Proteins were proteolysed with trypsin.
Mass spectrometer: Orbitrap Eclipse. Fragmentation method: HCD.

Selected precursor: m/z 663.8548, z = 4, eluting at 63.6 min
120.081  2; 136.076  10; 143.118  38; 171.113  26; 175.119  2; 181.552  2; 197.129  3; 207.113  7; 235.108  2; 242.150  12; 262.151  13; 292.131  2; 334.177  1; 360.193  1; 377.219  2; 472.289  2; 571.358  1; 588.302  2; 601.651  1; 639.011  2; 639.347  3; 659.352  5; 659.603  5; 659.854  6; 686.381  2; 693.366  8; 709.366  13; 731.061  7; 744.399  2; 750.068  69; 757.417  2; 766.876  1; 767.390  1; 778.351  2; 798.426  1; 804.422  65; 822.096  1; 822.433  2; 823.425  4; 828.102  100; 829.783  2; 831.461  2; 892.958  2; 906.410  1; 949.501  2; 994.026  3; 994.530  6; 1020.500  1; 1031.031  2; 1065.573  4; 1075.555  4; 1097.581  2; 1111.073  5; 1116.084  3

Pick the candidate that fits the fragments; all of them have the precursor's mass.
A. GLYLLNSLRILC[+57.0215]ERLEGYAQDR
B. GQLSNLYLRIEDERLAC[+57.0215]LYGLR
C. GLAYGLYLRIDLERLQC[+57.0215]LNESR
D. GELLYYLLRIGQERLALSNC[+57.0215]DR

The answer is GLAYGLYLRIDLERLQC[+57.0215]LNESR, option C. Looking at matched b and y ions, we get 4 for A, 2 for B, 16 for C and 1 for D.

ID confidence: 99%
Peak identities: 136.076 [immonium Y]; 143.118 [a(2)]; 171.113 [b(2)]; 175.119 [y(1)]; 207.113 [int(AY-CO)]; 235.108 [int(AY)]; 242.150 [b(3)]; 262.151 [y(2)]; 292.131 [int(AYG)]; 334.177 [int(YGL)]; 588.302 [y(9)²⁺]; 639.011 [y(15)³⁺]; 639.347 [y(15)³⁺ isotope]; 659.352 [parent-H2O⁴⁺]; 659.603 [parent-NH3⁴⁺]; 659.854 [parent-NH3⁴⁺ isotope]; 693.366 [y(16)³⁺]; 709.366 [y(11)²⁺]; 731.061 [y(17)³⁺]; 750.068 [y(18)³⁺]; 766.876 [y(12)²⁺]; 778.351 [y(6)]; 804.422 [y(19)³⁺]; 823.425 [y(13)²⁺]; 828.102 [y(20)³⁺]; 892.958 [y(14)-NH3²⁺]; 906.410 [y(7)]; 949.501 [y(15)-NH3²⁺]; 1031.031 [y(16)-NH3²⁺]; 1065.573 [b(18)-H2O²⁺]; 1116.084 [y(18)-NH3²⁺]